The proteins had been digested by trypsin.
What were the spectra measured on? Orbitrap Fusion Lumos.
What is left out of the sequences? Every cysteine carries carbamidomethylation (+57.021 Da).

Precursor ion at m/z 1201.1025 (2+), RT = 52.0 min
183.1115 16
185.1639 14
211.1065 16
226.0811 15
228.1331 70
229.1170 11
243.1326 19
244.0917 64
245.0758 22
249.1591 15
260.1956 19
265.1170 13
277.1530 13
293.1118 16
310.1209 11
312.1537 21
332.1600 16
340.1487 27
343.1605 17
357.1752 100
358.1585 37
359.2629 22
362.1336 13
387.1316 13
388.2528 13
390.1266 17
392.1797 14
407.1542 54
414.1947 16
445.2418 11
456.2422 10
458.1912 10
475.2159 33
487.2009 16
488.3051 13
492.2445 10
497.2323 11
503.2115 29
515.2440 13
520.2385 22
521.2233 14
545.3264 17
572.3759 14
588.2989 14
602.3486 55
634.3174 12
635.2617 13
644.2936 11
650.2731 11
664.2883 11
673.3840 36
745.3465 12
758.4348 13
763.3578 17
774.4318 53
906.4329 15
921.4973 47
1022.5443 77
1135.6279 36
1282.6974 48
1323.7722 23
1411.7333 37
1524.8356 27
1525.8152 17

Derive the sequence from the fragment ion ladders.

With m/z 1201.1025 and charge 2+, the precursor has a neutral mass of 2400.190 Da.

The y-ion series, read from the C-terminus, with a start of 19.018 (water plus a proton):
y2 260.1956: +241.1778 = perhaps K + L/I (order unknown)
y3 359.2629: +99.0673 = V
y4 488.3051: +129.0422 = E
y5 545.3264: +57.0213 = G
y6 602.3486: +57.0222 = G
y7 673.3840: +71.0354 = A
y8 774.4318: +101.0478 = T
y9 921.4973: +147.0655 = F
y10 1022.5443: +101.0470 = T
y11 1135.6279: +113.0836 = L/I
y12 1282.6974: +147.0695 = F
y13 1411.7333: +129.0359 = E
y14 1524.8356: +113.1023 = L/I
Step from the final y ion to the whole peptide (MH+): 876.36 = a gap, not read here

b series, N-terminal end first, starting from the mass of a proton (1.007):
b2 228.1331: +227.1258 = perhaps A + R, or L/I + N, or Q + V (order unknown)
b3 357.1752: +129.0421 = E
b4 520.2385: +163.0633 = Y

Across the two ladders, b 520.2385 to the complement of y 1524.8356: 357.13 = a gap, not read here

Reading, N- to C-terminus: [227.1258]EY[357.13]LEFLTFTAGGEV[241.1778] (unresolved stretches are given as masses). Mass does not tell L from I, so L stands for either.

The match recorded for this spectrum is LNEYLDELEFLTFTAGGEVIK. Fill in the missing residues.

LN weighs 227.127, for the gap of 227.1258.
LDE weighs 357.154, for the gap of 357.13.
IK weighs 241.179, for the gap of 241.1778.
Whole peptide: calculated 2400.210 Da, measured 2400.190.

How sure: 0.99
Labelled peaks: 260.1956 (y(2)), 359.2629 (y(3)), 488.3051 (y(4)), 545.3264 (y(5)), 602.3486 (y(6)), 673.3840 (y(7)), 774.4318 (y(8)), 921.4973 (y(9)), 1022.5443 (y(10)), 1135.6279 (y(11)), 1282.6974 (y(12)), 1411.7333 (y(13)), 1524.8356 (y(14)), 228.1331 (b(2)), 357.1752 (b(3)), 520.2385 (b(4)), 211.1065 (b(2)-NH3), 340.1487 (b(3)-NH3), 503.2115 (b(4)-NH3), 492.2445 (a(4)), 226.0811 (internal NE-H2O), 229.1170 (internal LD), 243.1326 (internal EL), 244.0917 (internal NE), 245.0758 (internal DE), 249.1591 (internal YL-CO), 265.1170 (internal EY-CO), 277.1530 (internal YL), 293.1118 (internal EY), 343.1605 (internal GGEV), 358.1585 (internal LDE), 392.1797 (internal YLD), 407.1542 (internal NEY), 487.2009 (internal DELE), 521.2233 (internal EYLD)